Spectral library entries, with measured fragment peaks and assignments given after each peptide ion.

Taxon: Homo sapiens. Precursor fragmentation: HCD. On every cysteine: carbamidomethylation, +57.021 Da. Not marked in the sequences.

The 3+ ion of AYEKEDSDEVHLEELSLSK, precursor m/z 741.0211
110.071:59.5(Imm-H) 129.102:89.8(y1-H2O) 130.086:19.1(y1-NH3) 136.075:55.7(Imm-Y) 147.113:27.6(y1)
207.112:100.0(a2) 216.133:17.1(y2-H2O) 234.144:60.0(y2) 235.107:57.5(b2) 237.134:11.9(internal VH)
240.134:43.6 245.076:14.2(internal ED) 299.062:12.8 303.178:14.7 347.228:14.9(y3)
364.150:12.4(b3) 385.171:13.7 434.261:19.2(y4) 528.289:74.3(y9^2+) 529.285:15.7
547.348:15.3(y5) 551.254:14.4 559.771:22.1 577.823:32.0(y10^2+) 619.971:15.5(y16^3+)
621.290:11.2(b5) 633.339:11.4(y11-H2O^2+) 642.347:14.7(y11^2+) 645.795:37.1 652.272:44.7(b11^2+)
656.983:24.1 662.992:14.0 676.385:20.8(y6) 708.815:11.7(b12^2+) 717.337:17.5(y18^3+)
719.328:18.5 735.014:24.1(p-H2O^3+) 736.315:15.7(b6) 743.373:19.2(y13^2+) 747.838:66.4
773.839:11.4 800.887:26.9(y14^2+) 803.348:25.9 805.430:57.6(y7) 812.358:33.6
837.857:23.5(b14^2+) 856.401:17.5(y15-H2O^2+) 865.406:52.6(y15^2+) 869.870:33.1 870.383:29.9
918.512:76.2(y8) 925.392:14.1 928.905:10.3(b16-H2O^2+) 929.446:62.2(y16^2+) 934.396:10.6
937.916:17.4(b16^2+) 938.382:23.0(b8) 984.978:10.8(y17-H2O^2+) 985.466:16.0(b17-H2O^2+) 991.907:23.8
993.974:30.6(y17^2+) 1055.578:40.3(y9) 1067.410:20.1(b9) 1166.487:33.7(b10)
ID confidence: 0.99